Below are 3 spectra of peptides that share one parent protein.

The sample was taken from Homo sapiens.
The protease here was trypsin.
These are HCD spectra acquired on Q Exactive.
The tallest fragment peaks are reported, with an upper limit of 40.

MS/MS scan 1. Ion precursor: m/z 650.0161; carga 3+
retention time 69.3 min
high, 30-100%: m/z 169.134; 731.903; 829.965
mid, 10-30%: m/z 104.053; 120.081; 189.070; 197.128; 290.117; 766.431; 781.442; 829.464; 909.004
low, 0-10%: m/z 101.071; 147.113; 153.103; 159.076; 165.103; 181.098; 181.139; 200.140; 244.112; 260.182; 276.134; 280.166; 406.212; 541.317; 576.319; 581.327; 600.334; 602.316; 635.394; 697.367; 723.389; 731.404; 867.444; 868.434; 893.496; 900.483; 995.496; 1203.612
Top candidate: MGTPVPR[+6.0201]PPQDMGQIGVR[+6.0201]
Conf.: near certain, 99%
Fragment assignments: {"y1 +R[+6.0201]": 181.139, "y6": 635.394, "y7 +M": 766.431, "y11++": 602.316, "y13++ +PR[+6.0201]": 731.903, "y14++ +V": 781.442, "y15++ +P": 829.965, "y17++ +GT": 909.004, "b2 +MG": 189.070, "b3 +T": 290.117, "y13-NH3++": 723.389, "y17-NH3++": 900.483, "internal-GT": 159.076, "internal-PV-CO": 169.134, "internal-PV": 197.128, "internal-PR[+6.0201]": 260.182, "imm Q": 101.071, "imm M": 104.053}

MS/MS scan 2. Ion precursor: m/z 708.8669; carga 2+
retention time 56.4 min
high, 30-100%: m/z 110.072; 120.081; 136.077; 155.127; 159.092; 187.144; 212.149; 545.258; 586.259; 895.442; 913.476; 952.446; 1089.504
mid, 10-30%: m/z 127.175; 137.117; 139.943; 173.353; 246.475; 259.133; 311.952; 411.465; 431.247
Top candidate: LTIHGDLYYEGK[+8.0142]
Conf.: near certain, 99%
Fragment assignments: {"y1 +K[+8.0142]": 155.127, "y2 +G": 212.149, "y7": 895.442, "y8 +G": 952.446, "y9 +H": 1089.504, "y9++": 545.258, "b8": 913.476, "y1-H2O": 137.117, "a2": 187.144, "imm H": 110.072, "imm Y": 136.077}

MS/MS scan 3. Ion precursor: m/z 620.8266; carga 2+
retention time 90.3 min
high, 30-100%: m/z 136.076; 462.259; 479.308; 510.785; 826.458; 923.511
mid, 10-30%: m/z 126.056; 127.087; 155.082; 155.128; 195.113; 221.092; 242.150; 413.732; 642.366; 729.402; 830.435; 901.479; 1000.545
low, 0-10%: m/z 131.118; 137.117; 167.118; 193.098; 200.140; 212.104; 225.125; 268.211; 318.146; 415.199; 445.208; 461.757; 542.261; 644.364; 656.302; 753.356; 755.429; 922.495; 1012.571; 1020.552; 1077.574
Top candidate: YGPPPSYPNLK[+8.0142]
Conf.: near certain, 99%
Fragment assignments: {"y1 +K[+8.0142]": 155.128, "y2 +L": 268.211, "y4 +PN": 479.308, "y5 +Y": 642.366, "y6 +S": 729.402, "y7 +P": 826.458, "y7++": 413.732, "y8 +P": 923.511, "y8++": 462.259, "y9++ +P": 510.785, "y10 +G": 1077.574, "b2 +YG": 221.092, "b3 +P": 318.146, "b4 +P": 415.199, "y1-H2O": 137.117, "a2": 193.098, "internal-GP-CO": 127.087, "internal-GP": 155.082, "internal-PP-CO": 167.118, "internal-PP": 195.113, "internal-PN": 212.104, "internal-PPSY": 445.208, "internal-PPPSY": 542.261, "internal-PPSYPN": 656.302, "imm Y": 136.076}

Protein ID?
Splicing factor 3B subunit 2 (SF3B2, Q13435).

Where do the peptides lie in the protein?
MGTPVPRPPQDMGQIGVR (199-216), LTIHGDLYYEGK (584-595), YGPPPSYPNLK (639-649).

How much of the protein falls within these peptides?
Coverage: 41 of 895 residues, 5%.